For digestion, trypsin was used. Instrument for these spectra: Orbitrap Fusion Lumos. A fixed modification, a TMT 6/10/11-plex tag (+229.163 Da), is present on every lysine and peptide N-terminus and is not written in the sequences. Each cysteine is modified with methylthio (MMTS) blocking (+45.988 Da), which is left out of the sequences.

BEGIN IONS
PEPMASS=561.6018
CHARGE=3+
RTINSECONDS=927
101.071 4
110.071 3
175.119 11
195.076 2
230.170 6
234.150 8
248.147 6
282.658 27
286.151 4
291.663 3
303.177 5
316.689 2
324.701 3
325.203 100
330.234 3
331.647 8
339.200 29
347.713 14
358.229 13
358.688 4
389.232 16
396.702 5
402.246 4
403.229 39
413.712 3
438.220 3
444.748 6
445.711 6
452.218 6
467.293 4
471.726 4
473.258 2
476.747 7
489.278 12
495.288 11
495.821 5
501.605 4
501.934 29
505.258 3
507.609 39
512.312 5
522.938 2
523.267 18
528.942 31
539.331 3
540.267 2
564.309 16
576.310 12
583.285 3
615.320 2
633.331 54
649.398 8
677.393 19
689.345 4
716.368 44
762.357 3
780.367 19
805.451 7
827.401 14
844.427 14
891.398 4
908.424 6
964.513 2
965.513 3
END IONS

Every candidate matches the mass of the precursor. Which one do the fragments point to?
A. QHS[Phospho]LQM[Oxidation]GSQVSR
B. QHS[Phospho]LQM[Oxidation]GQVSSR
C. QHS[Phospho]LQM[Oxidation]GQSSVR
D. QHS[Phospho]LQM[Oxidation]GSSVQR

D, that is, QHS[Phospho]LQM[Oxidation]GSSVQR.

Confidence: 0.99
Fragment matches: [(101.071, "imm Q"), (110.071, "imm H"), (175.119, "y1"), (230.170, "intact tag"), (248.147, "b2++"), (282.658, "b3-H3PO4++"), (286.151, "y2-NH3"), (303.177, "y2"), (330.234, "a1"), (331.647, "b3++"), (339.200, "b4-H3PO4++"), (358.229, "b1"), (402.246, "y3"), (403.229, "b5-H3PO4++"), (445.711, "y8-H2O++"), (452.218, "b5++"), (467.293, "a2"), (476.747, "b6-H3PO4++"), (489.278, "y4"), (495.288, "b2"), (505.258, "b7-H3PO4++"), (528.942, "precursor-H3PO4+++"), (540.267, "precursor-CH4SO+++"), (564.309, "b3-H3PO4"), (576.310, "y5"), (615.320, "y6-H2O"), (633.331, "y6"), (677.393, "b4-H3PO4"), (716.368, "y7-CH4SO"), (762.357, "y7-H2O"), (780.367, "y7"), (805.451, "b5-H3PO4"), (844.427, "y8-CH4SO"), (891.398, "y8-NH3"), (908.424, "y8")]